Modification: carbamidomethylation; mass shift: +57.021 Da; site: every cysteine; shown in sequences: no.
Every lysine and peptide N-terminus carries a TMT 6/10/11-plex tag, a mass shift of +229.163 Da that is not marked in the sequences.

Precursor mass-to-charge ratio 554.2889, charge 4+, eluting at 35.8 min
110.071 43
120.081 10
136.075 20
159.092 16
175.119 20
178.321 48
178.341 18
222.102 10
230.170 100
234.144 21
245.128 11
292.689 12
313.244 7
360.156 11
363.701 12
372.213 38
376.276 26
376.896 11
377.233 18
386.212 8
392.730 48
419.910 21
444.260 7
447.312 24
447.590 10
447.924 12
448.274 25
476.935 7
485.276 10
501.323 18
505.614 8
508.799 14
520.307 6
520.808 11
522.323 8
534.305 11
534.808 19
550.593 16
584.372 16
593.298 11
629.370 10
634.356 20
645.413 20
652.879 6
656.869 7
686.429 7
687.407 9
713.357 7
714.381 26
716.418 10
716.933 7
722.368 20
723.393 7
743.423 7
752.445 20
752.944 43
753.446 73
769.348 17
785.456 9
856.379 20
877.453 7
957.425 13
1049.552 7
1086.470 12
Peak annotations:
175.12  y1 +R
769.35  y6
856.38  y7 +S
957.43  y8 +T
1086.47  y9 +E
722.37  y10 2+ +K
448.27  b2 +FA
634.36  b3 +W
386.21  b4 2+ +H
376.90  b5 3+ +K
419.91  b6 3+ +E
713.36  y10-H2O 2+
752.45  internal AWHK
110.07  imm(H)
120.08  imm(F)
136.08  imm(Y)
159.09  imm(W)
230.17  cleaved tag
Top hit: FAWHKETSSEYQSR (secure)
Mods: only the fixed ones
Chemical formula: C94[13C]8H150N24[15N]2O29
Calculated mass: 2213.1271 Da
Precursor error: -0.3 ppm
Share of listed intensity explained: 35%
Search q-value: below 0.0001
Protein: Histamine N-methyltransferase (HNMT, P50135)
Position in protein: 113-126
Order not fixed by the main ion series: F1-A2, S9-S13

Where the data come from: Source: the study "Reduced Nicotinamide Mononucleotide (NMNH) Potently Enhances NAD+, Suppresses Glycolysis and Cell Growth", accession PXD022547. In terms of species, the sample is from Homo sapiens. Protease: trypsin. Peptides were fragmented with HCD and the spectra were recorded on Orbitrap Fusion Lumos.